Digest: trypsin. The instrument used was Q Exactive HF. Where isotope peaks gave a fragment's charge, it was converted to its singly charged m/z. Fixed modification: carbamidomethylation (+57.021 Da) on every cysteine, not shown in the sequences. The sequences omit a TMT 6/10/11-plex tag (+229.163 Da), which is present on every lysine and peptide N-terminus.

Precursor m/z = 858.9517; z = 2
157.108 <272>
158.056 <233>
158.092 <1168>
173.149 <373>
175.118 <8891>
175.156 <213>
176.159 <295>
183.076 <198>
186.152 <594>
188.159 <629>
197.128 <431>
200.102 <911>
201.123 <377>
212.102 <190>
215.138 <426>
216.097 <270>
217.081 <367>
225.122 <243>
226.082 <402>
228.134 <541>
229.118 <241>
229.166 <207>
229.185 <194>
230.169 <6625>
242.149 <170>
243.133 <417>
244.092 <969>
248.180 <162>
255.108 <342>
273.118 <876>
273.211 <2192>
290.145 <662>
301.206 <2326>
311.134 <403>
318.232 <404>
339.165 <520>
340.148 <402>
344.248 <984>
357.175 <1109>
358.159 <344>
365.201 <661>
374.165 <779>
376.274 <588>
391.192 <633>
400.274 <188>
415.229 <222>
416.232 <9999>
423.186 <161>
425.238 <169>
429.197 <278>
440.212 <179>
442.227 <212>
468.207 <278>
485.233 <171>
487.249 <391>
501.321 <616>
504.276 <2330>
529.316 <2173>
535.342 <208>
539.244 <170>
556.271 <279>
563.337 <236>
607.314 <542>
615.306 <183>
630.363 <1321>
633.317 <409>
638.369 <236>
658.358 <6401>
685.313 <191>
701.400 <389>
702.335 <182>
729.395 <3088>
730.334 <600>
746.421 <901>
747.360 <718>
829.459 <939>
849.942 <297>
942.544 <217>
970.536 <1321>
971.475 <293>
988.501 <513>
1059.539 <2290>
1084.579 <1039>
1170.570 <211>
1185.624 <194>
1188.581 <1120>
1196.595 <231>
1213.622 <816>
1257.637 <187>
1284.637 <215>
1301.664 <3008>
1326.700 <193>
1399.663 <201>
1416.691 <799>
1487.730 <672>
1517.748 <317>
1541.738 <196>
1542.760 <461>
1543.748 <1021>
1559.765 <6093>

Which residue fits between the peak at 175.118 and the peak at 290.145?
A residue mass of 115.027, that of aspartate (D), matches the observed gap of 115.027.

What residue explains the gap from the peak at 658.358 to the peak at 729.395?
A residue mass of 71.037, that of alanine (A), matches the observed gap of 71.037.

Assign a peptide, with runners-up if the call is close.
1. ADLEAQLNELTDR | almost certain, 99%

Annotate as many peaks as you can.
y1 +R	175.118
y2 +D	290.145
y3 +T	391.192
y4 +L	504.276
y5 +E	633.317
y6 +N	747.360
y8 +QL	988.501
y9 +A	1059.539
y10 +E	1188.581
y11 +L	1301.664
y12 +D	1416.691
b1 +A	301.206
b2 +D	416.232
b3 +L	529.316
b4 +E	658.358
b5 +A	729.395
b7 +QL	970.536
b8 +N	1084.579
b9 +E	1213.622
b10 +L	1326.700
y1-H2O	157.108
y1-NH3	158.092
y2-NH3	273.118
y3-NH3	374.165
y4-NH3	487.249
y5-H2O	615.306
y6-NH3	730.334
y8-NH3	971.475
y10-H2O	1170.570
y11-NH3	1284.637
y12-NH3	1399.663
b9-NH3	1196.595
a1	273.211
a3	501.321
a4	630.363
a5	701.400
a7	942.544
a9	1185.624
precursor-H2O^2	849.942
internal-LT-H2O	197.128
internal-AQ	200.102
internal-DL-CO	201.123
internal-LT	215.138
internal-NE-CO	216.097
internal-TD	217.081
internal-LE-H2O	225.122
internal-NE-H2O	226.082
internal-LN	228.134
internal-DL	229.118
internal-QL	242.149
internal-LE	243.133
internal-NE	244.092
internal-LNE-H2O	339.165
internal-DLE-H2O	340.148
internal-LNE	357.175
internal-DLE	358.159
internal-DLEA	429.197
internal-LEAQ	442.227
internal-QLNE	485.233
intact tag	230.169

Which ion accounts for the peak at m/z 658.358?
m/z 658.358 represents b4, namely the first 4 residues (ADLE), charge 1+.

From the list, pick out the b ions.
b1, b2, b3, b4, b5, b7, b8, b9 and b10.

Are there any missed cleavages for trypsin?
Count: 0.

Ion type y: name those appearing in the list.
y1, y2, y3, y4, y5, y6, y8, y9, y10, y11 and y12.